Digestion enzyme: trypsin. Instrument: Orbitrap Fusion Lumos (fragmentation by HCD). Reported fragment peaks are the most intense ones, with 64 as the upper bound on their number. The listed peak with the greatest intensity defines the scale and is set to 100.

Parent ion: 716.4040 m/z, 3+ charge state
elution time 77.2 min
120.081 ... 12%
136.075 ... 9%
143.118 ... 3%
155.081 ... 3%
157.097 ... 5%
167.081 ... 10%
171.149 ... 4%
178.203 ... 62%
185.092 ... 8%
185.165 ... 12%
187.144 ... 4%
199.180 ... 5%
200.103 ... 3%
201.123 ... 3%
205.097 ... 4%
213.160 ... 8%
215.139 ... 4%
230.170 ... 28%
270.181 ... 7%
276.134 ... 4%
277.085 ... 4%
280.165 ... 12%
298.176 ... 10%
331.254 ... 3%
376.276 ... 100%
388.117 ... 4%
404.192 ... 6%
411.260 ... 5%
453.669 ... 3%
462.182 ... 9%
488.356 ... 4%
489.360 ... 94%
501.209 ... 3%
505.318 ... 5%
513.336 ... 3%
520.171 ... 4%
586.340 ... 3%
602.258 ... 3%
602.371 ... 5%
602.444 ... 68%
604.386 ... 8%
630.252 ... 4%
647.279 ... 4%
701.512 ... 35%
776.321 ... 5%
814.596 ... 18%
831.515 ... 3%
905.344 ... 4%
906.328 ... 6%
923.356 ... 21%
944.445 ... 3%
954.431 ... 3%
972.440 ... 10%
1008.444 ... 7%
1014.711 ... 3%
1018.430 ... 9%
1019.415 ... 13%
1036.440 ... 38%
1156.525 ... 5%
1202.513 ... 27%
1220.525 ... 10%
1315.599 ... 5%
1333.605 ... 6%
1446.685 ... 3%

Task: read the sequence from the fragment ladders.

The precursor ion at m/z 716.4040 carries charge 3+, so its neutral mass is 2146.190 Da.

y ions in order from the C-terminus, measured from water plus a proton (19.018):
y1 376.276: +357.258 = K(+229.16)
y2 489.360: +113.084 = L/I
y3 602.444: +113.084 = L/I
y4 701.512: +99.068 = V
y5 814.596: +113.084 = L/I
y7 1014.711: +200.115 = a gap that fits L/I + S, or T + V (order open)
Last y ion to MH+: 1132.49 = a gap, left open

Reading from the N-terminal end, the b series starts at a proton (1.007):
b2 205.097: +204.090 = a gap that fits F + G (order open)
b3 276.134: +71.037 = A
b4 404.192: +128.058 = Q
b6 647.279: +243.087 = a gap that fits D + Q, or E + N, or G + W (order open)
b7 776.321: +129.042 = E
b8 923.356: +147.035 = M(+15.99)
b9 1036.440: +113.084 = L/I
b11 1220.525: +184.085 = a gap that fits P + S (order open)
b12 1333.605: +113.080 = L/I
b13 1446.685: +113.080 = L/I

b 1036.440 plus y 1014.711 differs from the neutral mass plus two protons by 97.05 = P
b 1220.525 plus y 1014.711 differs from the neutral mass plus two protons by 87.03 = S

Putting the steps together: [gap 204.090]AQ[gap 243.087]EM(+15.99)LPSLLVLLK(+229.16). This is not a full sequence. Any L could be I.

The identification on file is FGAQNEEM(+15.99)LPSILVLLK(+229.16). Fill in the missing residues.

- FG: calculated 204.090, observed 204.090
- NE: calculated 243.086, observed 243.087
Its calculated mass is 2146.191 Da, and the precursor gives 2146.190.

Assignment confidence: high
Annotated peaks: {"imm. F": 120.081, "int(PS-CO)": 157.097, "int(PS-H2O)": 167.081, "int(PS)": 185.092, "int(LV-CO)": 185.165, "int(AQ)": 200.103, "int(SI)": 201.123, "b2": 205.097, "int(LV)": 213.160, "cleaved tag": 230.170, "b3": 276.134, "int(EM(+15.99))": 277.085, "int(LPS-H2O)": 280.165, "int(LPS)": 298.176, "y1": 376.276, "b4": 404.192, "int(LPSI)": 411.260, "y2": 489.360, "b5-NH3": 501.209, "int(NEEM(+15.99))": 520.171, "y3": 602.444, "b6-NH3": 630.252, "b6": 647.279, "y4": 701.512, "b7": 776.321, "y5": 814.596, "b8-H2O": 905.344, "b8-NH3": 906.328, "b8": 923.356, "b9-CH4SO": 972.440, "a9": 1008.444, "y7": 1014.711, "b9-H2O": 1018.430, "b9-NH3": 1019.415, "b9": 1036.440, "b11-CH4SO": 1156.525, "b11-H2O": 1202.513, "b11": 1220.525, "b12-H2O": 1315.599, "b12": 1333.605, "b13": 1446.685}